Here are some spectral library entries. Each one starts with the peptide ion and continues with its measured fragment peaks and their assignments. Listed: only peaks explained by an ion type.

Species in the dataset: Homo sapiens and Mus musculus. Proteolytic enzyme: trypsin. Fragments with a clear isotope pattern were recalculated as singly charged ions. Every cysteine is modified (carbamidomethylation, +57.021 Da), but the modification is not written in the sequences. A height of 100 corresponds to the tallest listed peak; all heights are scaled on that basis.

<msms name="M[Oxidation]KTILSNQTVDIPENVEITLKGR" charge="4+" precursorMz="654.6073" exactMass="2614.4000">
<mz>101.071 173.128 199.107 201.122 212.138 227.101 232.139 276.136 316.148 341.144 360.233 440.210 490.267 569.251 574.364 603.350 672.366 687.448 690.379 786.411 804.421 816.488 915.455 932.481 1015.516 1029.600 1033.527 1158.643 1230.604 1238.671 1247.624 1255.693 1368.777 1483.802 1582.870 1683.914 1793.960</mz>
<intensity>2 2 1 4 1 2 2 2 5 2 1 2 3 1 3 5 2 4 3 2 6 6 2 7 8 4 7 3 1 4 2 100 11 21 13 8 2</intensity>
<label>"immonium Q" "internal LS-CO" "internal PE-CO" "internal LS" "b2-CH4SO" "internal PE" "y2" "b2" "internal TVD" "internal PEN" "y3" "internal PENV" "b4" "internal PENVE" "y5" "b5" "b6-H2O" "y6" "b6" "b7-H2O" "b7" "y7" "b8-NH3" "b8" "b9-H2O" "y9" "b9" "y10" "b11-NH3" "y11-NH3" "b11" "y11" "y12" "y13" "y14" "y15" "y16-H2O"</label>
</msms>
Confidence in the match: near certain, 98%

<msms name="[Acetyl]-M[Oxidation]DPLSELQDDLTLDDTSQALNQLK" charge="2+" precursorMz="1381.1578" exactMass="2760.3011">
<mz>183.148 211.144 260.195 298.175 305.079 326.169 388.253 402.131 413.201 427.220 487.217 502.296 515.215 584.233 602.248 615.375 686.418 713.278 731.287 844.369 901.509 1002.557 1087.449 1117.564 1232.607 1345.672 1446.741 1559.803 1674.869 1789.867</mz>
<intensity>7 5 10 20 6 22 11 73 7 7 27 69 100 12 22 28 35 85 11 38 9 11 7 23 100 71 53 12 11 38</intensity>
<label>"internal PL-CO" "internal PL" "y2" "internal PLS" "b2" "internal DPL" "y3" "b3" "internal DPLS" "internal PLSE" "a4" "y4" "b4" "b5-H2O" "b5" "y5" "y6" "b6-H2O" "b6" "b7" "y8" "y9" "b9" "y10" "y11" "y12" "y13" "y14" "y15" "y16"</label>
</msms>
Confidence in the match: near certain, 99%